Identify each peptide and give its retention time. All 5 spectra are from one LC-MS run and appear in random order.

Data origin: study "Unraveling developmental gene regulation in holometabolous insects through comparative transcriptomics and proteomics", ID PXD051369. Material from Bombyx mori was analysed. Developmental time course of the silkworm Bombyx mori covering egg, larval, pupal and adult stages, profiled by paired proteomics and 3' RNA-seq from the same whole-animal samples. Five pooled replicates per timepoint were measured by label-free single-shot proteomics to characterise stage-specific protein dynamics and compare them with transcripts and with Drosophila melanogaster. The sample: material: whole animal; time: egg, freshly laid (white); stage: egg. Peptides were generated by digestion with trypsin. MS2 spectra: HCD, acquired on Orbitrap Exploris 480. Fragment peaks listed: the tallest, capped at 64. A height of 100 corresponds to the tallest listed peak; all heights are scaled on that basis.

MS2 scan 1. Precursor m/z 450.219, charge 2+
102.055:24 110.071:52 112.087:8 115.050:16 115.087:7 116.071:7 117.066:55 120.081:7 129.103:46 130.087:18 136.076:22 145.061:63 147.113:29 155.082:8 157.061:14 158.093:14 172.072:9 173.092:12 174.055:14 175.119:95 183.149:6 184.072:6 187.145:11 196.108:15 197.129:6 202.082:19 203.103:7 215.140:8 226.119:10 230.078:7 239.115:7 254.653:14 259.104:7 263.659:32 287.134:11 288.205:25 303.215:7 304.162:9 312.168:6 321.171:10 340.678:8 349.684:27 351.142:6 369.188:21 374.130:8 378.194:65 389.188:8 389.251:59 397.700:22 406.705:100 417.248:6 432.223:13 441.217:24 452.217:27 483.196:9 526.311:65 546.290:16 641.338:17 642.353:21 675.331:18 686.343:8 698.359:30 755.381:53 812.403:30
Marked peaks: y1 175.119, y2 288.205, y3 389.251, y4 526.311, y4²⁺ 263.659, y5 641.338, y5²⁺ 321.171, y6 698.359, y6²⁺ 349.684, y7 755.381, y7²⁺ 378.194, y8 812.403, y8²⁺ 406.705, b2 145.061, b3 202.082, b4 259.104, b5 374.130, y1-NH3 158.093, y4-H2O²⁺ 254.653, y5-H2O²⁺ 312.168, y6-H2O²⁺ 340.678, y7-H2O²⁺ 369.188, y8-H2O²⁺ 397.700, b3-H2O 184.072, a2 117.066, p-H2O²⁺ 441.217, int GG 115.050, int GGG 172.072, int TL-CO 187.145, int TL-H2O 197.129, int TL 215.140, int GGD 230.078, int HT 239.115, Imm-H 110.071, Imm-R-NH3 112.087
Best hit: SGGGDHTLR [secure, 99%]
RT (min): 27.8

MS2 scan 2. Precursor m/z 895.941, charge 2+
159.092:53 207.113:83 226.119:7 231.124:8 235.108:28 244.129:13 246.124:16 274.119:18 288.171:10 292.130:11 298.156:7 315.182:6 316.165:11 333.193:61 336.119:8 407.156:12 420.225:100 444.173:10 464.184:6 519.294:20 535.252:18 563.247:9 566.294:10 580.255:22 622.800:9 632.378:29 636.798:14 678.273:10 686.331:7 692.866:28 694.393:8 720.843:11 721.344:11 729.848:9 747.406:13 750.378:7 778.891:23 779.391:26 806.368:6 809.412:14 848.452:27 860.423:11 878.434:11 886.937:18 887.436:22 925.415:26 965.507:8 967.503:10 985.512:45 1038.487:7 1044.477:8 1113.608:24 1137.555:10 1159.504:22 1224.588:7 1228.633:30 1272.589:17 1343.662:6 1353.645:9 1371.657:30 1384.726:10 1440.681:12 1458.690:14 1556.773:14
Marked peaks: y2 333.193, y3 420.225, y4 519.294, y5 632.378, y6 747.406, y7 848.452, y8 985.512, y9 1113.608, y10 1228.633, y12 1384.726, y12²⁺ 692.866, y13²⁺ 750.378, y14 1556.773, y14²⁺ 778.891, y15²⁺ 860.423, b2 235.108, b3 292.130, b4 407.156, b5 464.184, b6 563.247, b7 678.273, b8 806.368, b10 1044.477, b11 1159.504, b11²⁺ 580.255, b12 1272.589, b12²⁺ 636.798, b13 1371.657, b13²⁺ 686.331, b14 1458.690, b14²⁺ 729.848, y2-H2O 315.182, y2-NH3 316.165, y8-H2O 967.503, b3-H2O 274.119, b9-H2O 925.415, b13-H2O 1353.645, b14-H2O 1440.681, b14-H2O²⁺ 720.843, a2 207.113, a6 535.252, a13 1343.662, p-H2O²⁺ 886.937, p-NH3²⁺ 887.436, int DK 244.129, int YGD 336.119, Imm-W 159.092, b14-H2O²⁺+i 721.344, y14²⁺+i 779.391
Best hit: AYGDGVDKHTDLVSWK [secure, 99%]
RT (min): 68.9

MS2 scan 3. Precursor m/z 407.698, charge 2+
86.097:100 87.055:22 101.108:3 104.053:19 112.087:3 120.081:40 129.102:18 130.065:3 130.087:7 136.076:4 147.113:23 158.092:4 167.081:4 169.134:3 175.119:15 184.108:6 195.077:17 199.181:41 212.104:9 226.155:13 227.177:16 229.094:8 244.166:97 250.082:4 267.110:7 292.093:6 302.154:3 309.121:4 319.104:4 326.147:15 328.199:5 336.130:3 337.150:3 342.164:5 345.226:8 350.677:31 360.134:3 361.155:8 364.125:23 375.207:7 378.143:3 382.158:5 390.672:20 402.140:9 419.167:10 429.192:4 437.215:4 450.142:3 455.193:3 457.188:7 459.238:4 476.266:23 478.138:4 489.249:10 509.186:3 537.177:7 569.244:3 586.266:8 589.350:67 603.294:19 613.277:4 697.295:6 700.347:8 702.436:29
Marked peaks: y1 147.113, y2 244.166, y3 375.207, y4 489.249, y5 603.294, y6 700.347, y6²⁺ 350.677, b2 212.104, b3 326.147, y1-H2O 129.102, y1-NH3 130.087, y2-H2O 226.155, y5-NH3 586.266, y6-NH3²⁺ 342.164, b2-NH3 195.077, b3-NH3 309.121, a1 87.055, a2 184.108, int NNM 360.134, int PNNM 457.188, Imm-K 101.108, Imm-M 104.053
Best hit: NPNNMPK [secure, 99%]
RT (min): 89.3

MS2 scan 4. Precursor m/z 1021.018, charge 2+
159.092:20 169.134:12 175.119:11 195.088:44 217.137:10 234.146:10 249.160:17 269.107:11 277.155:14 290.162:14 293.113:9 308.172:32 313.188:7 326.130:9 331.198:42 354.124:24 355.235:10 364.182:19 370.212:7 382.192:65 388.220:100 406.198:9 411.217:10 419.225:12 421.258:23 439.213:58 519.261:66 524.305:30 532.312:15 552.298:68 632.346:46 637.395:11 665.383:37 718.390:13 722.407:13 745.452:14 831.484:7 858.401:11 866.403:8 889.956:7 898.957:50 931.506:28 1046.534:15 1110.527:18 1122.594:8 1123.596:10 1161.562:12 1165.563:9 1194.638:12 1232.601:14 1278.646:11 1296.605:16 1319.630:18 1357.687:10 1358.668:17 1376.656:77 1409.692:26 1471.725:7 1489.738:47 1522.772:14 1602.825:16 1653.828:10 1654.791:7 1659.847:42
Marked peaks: y2 234.146, y3 331.198, y4 388.220, y5 519.261, y6 632.346, y8 931.506, y9 1046.534, y10 1161.562, y11 1232.601, y12 1319.630, y13 1376.656, y14 1489.738, y15 1602.825, y16 1659.847, y17²⁺ 898.957, b3 382.192, b4 439.213, b5 552.298, b6 665.383, b7 722.407, b11 1110.527, b12 1296.605, b13 1409.692, b14 1522.772, b15 1653.828, y3-H2O 313.188, y4-H2O 370.212, y14-H2O 1471.725, y17-H2O²⁺ 889.956, b3-H2O 364.182, a2 217.137, a4 411.217, a5 524.305, int HG 195.088, int MH 269.107, int HGL 308.172, int MHG 326.130, int HGLL 421.258, Imm-W 159.092
Best hit: LMHGLLGSADDWLLMGPSK [secure, 99%]
RT (min): 109.2

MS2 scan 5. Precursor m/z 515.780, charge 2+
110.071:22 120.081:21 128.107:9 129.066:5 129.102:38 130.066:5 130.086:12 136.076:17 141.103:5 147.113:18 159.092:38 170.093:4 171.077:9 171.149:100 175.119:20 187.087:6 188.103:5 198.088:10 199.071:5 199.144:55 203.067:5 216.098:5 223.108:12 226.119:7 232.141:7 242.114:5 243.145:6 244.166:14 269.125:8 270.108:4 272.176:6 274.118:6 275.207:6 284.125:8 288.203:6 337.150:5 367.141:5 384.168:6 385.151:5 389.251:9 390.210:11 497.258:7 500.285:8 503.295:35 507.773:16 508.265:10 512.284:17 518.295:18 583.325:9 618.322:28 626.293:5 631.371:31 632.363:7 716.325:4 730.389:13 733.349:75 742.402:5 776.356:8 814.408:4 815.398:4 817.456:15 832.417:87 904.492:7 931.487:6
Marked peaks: y1 175.119, y4 390.210, y5 503.295, y6 618.322, y7 733.349, y8 832.417, y9 931.487, b2 199.144, y5-H2O²⁺ 243.145, y7-NH3 716.325, y8-H2O 814.408, y8-NH3 815.398, a2 171.149, int GSA-H2O 198.088, int GSA 216.098
Best hit: VVVN[+0.9840]DLGSAR [secure, 99%]
RT (min): 51.1